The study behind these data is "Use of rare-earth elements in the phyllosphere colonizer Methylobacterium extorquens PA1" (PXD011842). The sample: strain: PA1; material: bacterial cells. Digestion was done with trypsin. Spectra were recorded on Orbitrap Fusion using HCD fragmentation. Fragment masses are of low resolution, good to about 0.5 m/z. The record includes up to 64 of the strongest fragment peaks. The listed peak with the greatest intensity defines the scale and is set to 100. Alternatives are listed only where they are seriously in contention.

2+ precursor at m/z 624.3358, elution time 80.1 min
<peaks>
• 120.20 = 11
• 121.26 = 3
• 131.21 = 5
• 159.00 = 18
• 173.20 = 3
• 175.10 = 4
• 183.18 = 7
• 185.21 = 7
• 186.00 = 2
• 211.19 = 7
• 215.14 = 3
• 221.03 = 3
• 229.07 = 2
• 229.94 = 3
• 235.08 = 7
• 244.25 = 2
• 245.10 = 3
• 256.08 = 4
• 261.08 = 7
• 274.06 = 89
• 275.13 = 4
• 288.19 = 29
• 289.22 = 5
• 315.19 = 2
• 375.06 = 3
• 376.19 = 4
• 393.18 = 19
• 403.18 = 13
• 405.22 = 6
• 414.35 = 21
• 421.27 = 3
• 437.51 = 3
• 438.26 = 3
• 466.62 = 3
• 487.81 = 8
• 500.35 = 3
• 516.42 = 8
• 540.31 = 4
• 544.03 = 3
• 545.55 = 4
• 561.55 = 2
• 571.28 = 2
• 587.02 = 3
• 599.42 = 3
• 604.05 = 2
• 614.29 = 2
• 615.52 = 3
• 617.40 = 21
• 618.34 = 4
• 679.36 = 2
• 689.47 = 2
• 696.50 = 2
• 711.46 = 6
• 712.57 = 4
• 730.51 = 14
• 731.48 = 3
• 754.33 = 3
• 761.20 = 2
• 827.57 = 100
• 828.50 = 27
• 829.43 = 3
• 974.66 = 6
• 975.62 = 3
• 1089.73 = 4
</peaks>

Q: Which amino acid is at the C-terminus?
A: Arginine (R)

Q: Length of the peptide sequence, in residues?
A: Peptide length = 11 residues.

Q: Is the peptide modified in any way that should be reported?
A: None to report.

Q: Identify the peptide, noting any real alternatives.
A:
#1 TGDFPLTLDLR	0.99

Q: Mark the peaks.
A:
827.57	y7
274.06	b3
288.19	y2
828.50	y7 13C
617.40	y5
414.35	y7++
393.18	a4
159.00	b2
730.51	y6
403.18	y3 or b4-H2O
120.20	immonium F
516.42	y4
487.81	y8++
974.66	y8
131.21	a2
618.34	y5 13C
1089.73	y9
256.08	b3-H2O
175.10	y1
421.27	b4
500.35	b5-H2O
975.62	y8 13C
731.48	y6 13C
599.42	y5-H2O

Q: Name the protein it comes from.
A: Transglutaminase family protein (KEC54_18775, A0AAX3WAT2), residues 1101 to 1111; the same sequence is also encoded elsewhere (other genes: 1).

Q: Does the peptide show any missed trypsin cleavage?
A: No.